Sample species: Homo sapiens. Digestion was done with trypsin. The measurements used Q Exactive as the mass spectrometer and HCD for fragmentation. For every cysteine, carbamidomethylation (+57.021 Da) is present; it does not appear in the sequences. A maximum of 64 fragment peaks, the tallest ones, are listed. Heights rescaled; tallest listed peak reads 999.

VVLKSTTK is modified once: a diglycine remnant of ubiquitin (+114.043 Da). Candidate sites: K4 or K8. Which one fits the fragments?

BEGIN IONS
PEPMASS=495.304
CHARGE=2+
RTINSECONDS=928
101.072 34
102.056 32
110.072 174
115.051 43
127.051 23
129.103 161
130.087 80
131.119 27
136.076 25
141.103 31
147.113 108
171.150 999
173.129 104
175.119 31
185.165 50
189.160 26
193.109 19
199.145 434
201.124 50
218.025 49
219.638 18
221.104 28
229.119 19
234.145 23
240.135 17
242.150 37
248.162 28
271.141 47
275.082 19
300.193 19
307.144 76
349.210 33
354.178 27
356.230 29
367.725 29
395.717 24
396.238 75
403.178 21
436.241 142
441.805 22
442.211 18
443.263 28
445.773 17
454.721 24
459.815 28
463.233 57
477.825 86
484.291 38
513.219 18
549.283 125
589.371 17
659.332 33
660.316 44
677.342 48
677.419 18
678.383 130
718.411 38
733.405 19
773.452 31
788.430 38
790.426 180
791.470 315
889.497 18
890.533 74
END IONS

Placement on K4 fits y1 at 147.113, y3 at 349.210 and y4 at 436.241; placement on K8 does not. The modified site is K4, giving VVLK(+114.04)STTK.

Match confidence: high, 99%
Peak annotations:
171.150	a2
199.145	b2
791.470	y6
129.103	y1-H2O
436.241	y4
678.383	y5
147.113	y1
130.087	y1-NH3
396.238	y6++
890.533	y7
349.210	y3
773.452	y6-H2O
356.230	int LK(+114.04)
248.162	y2
443.263	int LK(+114.04)S
445.773	y7++